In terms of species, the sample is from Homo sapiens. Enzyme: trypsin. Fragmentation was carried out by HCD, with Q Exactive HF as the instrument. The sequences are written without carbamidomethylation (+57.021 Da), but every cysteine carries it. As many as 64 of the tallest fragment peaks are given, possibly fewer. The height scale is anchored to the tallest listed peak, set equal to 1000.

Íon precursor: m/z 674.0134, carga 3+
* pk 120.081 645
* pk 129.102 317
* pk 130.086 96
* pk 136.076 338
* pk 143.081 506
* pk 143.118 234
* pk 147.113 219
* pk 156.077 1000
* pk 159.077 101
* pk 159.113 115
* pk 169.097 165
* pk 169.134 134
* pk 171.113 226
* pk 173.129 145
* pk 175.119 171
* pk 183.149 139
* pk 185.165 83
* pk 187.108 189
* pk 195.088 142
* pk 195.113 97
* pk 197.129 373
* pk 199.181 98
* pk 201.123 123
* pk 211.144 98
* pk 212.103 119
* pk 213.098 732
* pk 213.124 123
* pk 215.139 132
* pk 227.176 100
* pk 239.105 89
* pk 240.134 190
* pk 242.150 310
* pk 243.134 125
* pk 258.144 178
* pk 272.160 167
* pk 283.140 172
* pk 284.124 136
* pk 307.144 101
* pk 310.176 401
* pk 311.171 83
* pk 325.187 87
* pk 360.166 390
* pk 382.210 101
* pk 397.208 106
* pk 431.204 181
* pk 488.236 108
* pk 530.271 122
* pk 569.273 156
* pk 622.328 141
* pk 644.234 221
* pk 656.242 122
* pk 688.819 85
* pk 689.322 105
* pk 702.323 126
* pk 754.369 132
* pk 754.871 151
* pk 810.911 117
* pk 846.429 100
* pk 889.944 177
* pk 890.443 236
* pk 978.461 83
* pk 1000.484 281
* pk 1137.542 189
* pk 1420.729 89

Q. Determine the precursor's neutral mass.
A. Neutral mass: 2019.018 Da; formula: (m/z − 1.00728) × 3.

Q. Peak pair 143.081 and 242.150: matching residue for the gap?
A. Observed 99.069, residue mass 99.068, matched to valine (V).

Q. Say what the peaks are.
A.
* 156.077 = y1 +H
* 213.098 = y2 +G
* 360.166 = y3 +F
* 431.204 = y4 +A
* 530.271 = y5 +V
* 702.323 = y7 +GD
* 1000.484 = y10 +GLQ
* 1137.542 = y11 +H
* 569.273 = y11++
* 754.369 = y14++ +LEQ
* 810.911 = y15++ +L
* 846.429 = y16++ +A
* 889.944 = y17++ +S
* 143.081 = b2 +AA
* 242.150 = b3 +V
* 195.088 = y2-H2O
* 688.819 = y13-H2O++
* 311.171 = b4-H2O
* 382.210 = b5-H2O
* 143.118 = internal-AV-CO
* 159.077 = internal-SA
* 159.113 = internal-VS-CO
* 169.097 = internal-VS-H2O
* 171.113 = internal-AV
* 187.108 = internal-VS
* 199.181 = internal-LL-CO
* 215.139 = internal-LE-CO
* 227.176 = internal-LL
* 240.134 = internal-AVS-H2O
* 243.134 = internal-LE
* 258.144 = internal-AVS
* 272.160 = internal-SAL
* 120.081 = imm F
* 689.322 = y13-H2O++ M+1
* 754.871 = y14++ M+1
* 890.443 = y17++ M+1

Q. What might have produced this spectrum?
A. AAVSALLEQHGLQGDVAFGH
Posterior probability: 0.99

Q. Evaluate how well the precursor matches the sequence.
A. By calculation the m/z is 674.0131, which means an error of +0.5 ppm.

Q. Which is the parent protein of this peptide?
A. Unconventional myosin-Ig (MYO1G, B0I1T2), residues 669 to 688.

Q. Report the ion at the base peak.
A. Assignment for m/z 156.077: y1, i.e. the last residue (H), charge 1+.

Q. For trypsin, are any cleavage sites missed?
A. No site was missed.